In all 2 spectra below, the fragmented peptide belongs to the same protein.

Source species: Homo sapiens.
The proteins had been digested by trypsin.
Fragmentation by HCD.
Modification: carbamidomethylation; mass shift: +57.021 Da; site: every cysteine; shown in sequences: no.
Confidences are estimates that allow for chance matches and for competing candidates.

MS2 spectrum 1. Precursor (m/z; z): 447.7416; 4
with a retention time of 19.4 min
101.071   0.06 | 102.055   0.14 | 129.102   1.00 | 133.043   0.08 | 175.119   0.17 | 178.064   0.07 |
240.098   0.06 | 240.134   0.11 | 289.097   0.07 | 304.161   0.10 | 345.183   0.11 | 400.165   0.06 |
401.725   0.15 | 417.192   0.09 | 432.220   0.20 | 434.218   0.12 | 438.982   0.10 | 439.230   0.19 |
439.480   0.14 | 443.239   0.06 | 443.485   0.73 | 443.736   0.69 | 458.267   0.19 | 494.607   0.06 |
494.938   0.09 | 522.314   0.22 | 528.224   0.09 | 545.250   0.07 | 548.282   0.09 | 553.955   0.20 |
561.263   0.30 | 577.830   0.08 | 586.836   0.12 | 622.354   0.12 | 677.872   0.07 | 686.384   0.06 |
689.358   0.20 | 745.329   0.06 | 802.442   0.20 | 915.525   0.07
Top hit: KCQQAEKILKEQER [high]
Peak labels: 101.071 Imm-Q, 102.055 Imm-E, 133.043 Imm-C(cam), 175.119 y1, 289.097 int(CQ), 304.161 y2, 345.183 y5²⁺, 400.165 b3-NH3, 401.725 y6²⁺, 417.192 b3, 432.220 y3, 443.239 precursor-H2O⁴⁺, 443.485 precursor-NH3⁴⁺, 443.736 precursor-NH3⁴⁺ 13C, 458.267 y7²⁺, 522.314 y8²⁺, 528.224 b4-NH3, 545.250 b4, 553.955 y13³⁺, 561.263 y4, 577.830 y9-H2O²⁺, 586.836 y9²⁺, 622.354 y10²⁺, 677.872 y11-NH3²⁺, 686.384 y11²⁺, 689.358 y5, 745.329 b6, 802.442 y6, 915.525 y7

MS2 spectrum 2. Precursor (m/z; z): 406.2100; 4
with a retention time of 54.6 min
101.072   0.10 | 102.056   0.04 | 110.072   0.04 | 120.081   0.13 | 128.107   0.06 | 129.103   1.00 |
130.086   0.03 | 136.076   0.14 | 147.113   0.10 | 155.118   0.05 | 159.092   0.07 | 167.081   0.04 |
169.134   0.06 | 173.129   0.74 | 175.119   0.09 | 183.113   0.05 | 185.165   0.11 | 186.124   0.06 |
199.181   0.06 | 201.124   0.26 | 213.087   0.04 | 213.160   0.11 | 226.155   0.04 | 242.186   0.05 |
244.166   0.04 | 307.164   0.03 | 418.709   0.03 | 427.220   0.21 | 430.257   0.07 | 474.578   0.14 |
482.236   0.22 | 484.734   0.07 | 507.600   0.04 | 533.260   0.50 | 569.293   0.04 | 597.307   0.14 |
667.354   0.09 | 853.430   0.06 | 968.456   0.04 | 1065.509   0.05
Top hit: TVDLKPDWGKGYSR [fairly high]
Peak labels: 136.076 Imm-Y, 159.092 Imm-W, 173.129 a2, 175.119 y1, 183.113 b2-H2O, 186.124 int(GK), 201.124 b2, 213.087 int(PD), 226.155 int(KP), 242.186 int(LK), 418.709 y7-NH3²⁺, 427.220 y7²⁺, 474.578 y12³⁺, 482.236 y4, 484.734 y8²⁺, 507.600 y13³⁺, 533.260 y9²⁺, 597.307 y10²⁺, 667.354 y6, 853.430 y7, 968.456 y8, 1065.509 y9

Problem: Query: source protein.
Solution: Stress-induced-phosphoprotein 1 (STIP1, P31948).

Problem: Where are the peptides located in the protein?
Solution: TVDLKPDWGKGYSR (64-77), KCQQAEKILKEQER (338-351).

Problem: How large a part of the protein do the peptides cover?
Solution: The coverage comes to 28 of 543 residues, or 5%.